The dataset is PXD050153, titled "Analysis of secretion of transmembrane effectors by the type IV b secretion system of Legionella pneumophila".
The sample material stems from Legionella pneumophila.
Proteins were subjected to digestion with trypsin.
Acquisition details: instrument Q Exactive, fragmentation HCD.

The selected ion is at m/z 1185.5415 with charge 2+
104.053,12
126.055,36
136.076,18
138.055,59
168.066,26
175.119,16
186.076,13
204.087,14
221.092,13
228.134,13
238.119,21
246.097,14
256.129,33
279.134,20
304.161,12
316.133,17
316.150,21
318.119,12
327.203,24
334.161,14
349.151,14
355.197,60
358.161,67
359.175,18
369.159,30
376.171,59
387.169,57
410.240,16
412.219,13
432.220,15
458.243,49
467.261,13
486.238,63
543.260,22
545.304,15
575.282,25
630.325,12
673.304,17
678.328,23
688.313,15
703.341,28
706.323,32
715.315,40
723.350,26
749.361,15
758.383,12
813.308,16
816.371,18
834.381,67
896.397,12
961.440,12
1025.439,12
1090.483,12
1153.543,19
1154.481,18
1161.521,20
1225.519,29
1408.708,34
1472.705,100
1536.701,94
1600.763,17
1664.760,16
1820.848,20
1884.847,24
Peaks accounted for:
104.053,Imm-M
136.076,Imm-Y
175.119,y1
228.134,AVG internal
238.119,PSA-H2O internal
256.129,PSA internal
304.161,y2
316.133,b3
349.151,GYQ internal
355.197,PSAV internal
359.175,a4
369.159,b4-H2O
387.169,b4
412.219,PSAVG internal
432.220,y3
458.243,a5
486.238,b5
543.260,b6
545.304,y4
575.282,PSAVGY internal
678.328,a7
688.313,b7-H2O
706.323,b7
749.361,y6
816.371,b8-H2O
834.381,b8
896.397,y7
961.440,y8-CH4SO
1025.439,y8
1090.483,y9-CH4SO
1153.543,precursor-CH4SO++
1154.481,y9
1161.521,y10-CH4SO
1225.519,y10
1472.705,y13-CH4SO
1536.701,y13
1600.763,y14-CH4SO
1664.760,y14
1820.848,y16-CH4SO
1884.847,y16
Peptide call: MPSAVGYQPTLAEEM(ox)GM(ox)LQER (0.99)
Mods: oxidation on M15 and oxidation on M17; Formula: C99H160N26O35S3; Error: -0.7 ppm; Explained intensity: 64%; Bonds covered: 15 of 20; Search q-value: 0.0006; From protein: ATP synthase subunit beta (atpD, Q5ZRA1); Measured neutral mass: 2369.068 Da; Stretches of unproven order: M1-S3, P9-L11, G16-M17